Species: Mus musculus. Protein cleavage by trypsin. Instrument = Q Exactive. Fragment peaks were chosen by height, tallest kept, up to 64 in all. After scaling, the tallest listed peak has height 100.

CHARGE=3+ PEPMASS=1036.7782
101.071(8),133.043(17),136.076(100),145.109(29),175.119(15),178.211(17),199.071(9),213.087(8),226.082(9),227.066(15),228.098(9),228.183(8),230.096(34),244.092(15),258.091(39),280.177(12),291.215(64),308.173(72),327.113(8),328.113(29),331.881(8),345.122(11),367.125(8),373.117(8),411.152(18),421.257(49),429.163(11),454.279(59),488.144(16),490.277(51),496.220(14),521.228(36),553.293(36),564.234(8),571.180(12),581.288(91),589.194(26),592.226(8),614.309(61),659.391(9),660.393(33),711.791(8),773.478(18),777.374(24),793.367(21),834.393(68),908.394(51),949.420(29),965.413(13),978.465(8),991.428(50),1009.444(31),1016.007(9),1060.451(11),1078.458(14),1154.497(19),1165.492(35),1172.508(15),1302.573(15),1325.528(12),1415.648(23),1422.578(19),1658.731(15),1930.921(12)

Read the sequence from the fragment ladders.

The precursor ion (m/z 1036.7782, charge 3+) has a neutral mass of 3107.313 Da.

Starting from water plus a proton (19.018), the y series reads from the C-terminus:
y1 291.215: +272.197 = K(+144.10)
y2 454.279: +163.064 = Y
y3 614.309: +160.030 = C(+57.02)
y4 777.374: +163.065 = Y
y5 834.393: +57.019 = G
y6 949.420: +115.027 = D
y7 1078.458: +129.038 = E
y8 1165.492: +87.034 = S
y9 1325.528: +160.036 = C(+57.02)
y10 1422.578: +97.050 = P
From the last y ion to the whole peptide (MH+): 1685.74 = a gap, left open

b ions, from the N-terminus, starting at a proton (1.007):
b1 308.173: +307.166 = Y with the terminal +144.10
b2 421.257: +113.084 = L/I
b3 581.288: +160.031 = C(+57.02)
b5 793.367: +212.079 = a gap (could be D + P, in either order)
b6 908.394: +115.027 = D
b7 1009.444: +101.050 = T
b8 1172.508: +163.064 = Y

Joining the ladders at b 1172.508 and y 1422.578: 514.24 = a gap, left open

Reading, N- to C-terminus: [iTRAQ4plex]-YLC[Carbamidomethyl][212.079 Da]DTY[514.24 Da]PC[Carbamidomethyl]SEDGYC[Carbamidomethyl]YK[iTRAQ4plex] (unresolved stretches are given as masses). I and L are not distinguished.

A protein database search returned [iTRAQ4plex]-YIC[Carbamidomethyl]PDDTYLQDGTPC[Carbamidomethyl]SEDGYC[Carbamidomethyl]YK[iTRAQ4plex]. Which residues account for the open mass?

PD weighs 212.080, for the gap of 212.079.
LQDGT weighs 514.239, for the gap of 514.24.
Its calculated mass is 3107.308 Da, and the precursor gives 3107.313.

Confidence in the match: secure, 99%
Annotation: 136.076 = Y immonium | 581.288 = b3 | 308.173 = b1 | 834.393 = y5 | 291.215 = y1 | 614.309 = y3 | 454.279 = y2 | 908.394 = b6 | 991.428 = b7-H2O | 421.257 = b2 | 258.091 = internal C[Carbamidomethyl]P | 553.293 = a3 | 1165.492 = y8 | 230.096 = internal C[Carbamidomethyl]P-CO | 1009.444 = b7 | 145.109 = intact tag | 949.420 = y6 | 328.113 = internal PDD | 589.194 = internal PC[Carbamidomethyl]SED | 777.374 = y4 | 793.367 = b5 | 1422.578 = y10 | 1154.497 = b8-H2O | 133.043 = C(cam) immonium | 488.144 = internal C[Carbamidomethyl]PDD | 244.092 = internal QD | 1172.508 = b8 | 1078.458 = y7 | 280.177 = a1 | 1325.528 = y9 | 345.122 = internal PC[Carbamidomethyl]S | 429.163 = internal PDDT | 1060.451 = y7-H2O | 711.791 = y10++ | 373.117 = internal C[Carbamidomethyl]PD | 327.113 = internal PC[Carbamidomethyl]S-H2O | 101.071 = Q immonium | 213.087 = internal PD | 592.226 = internal PDDTY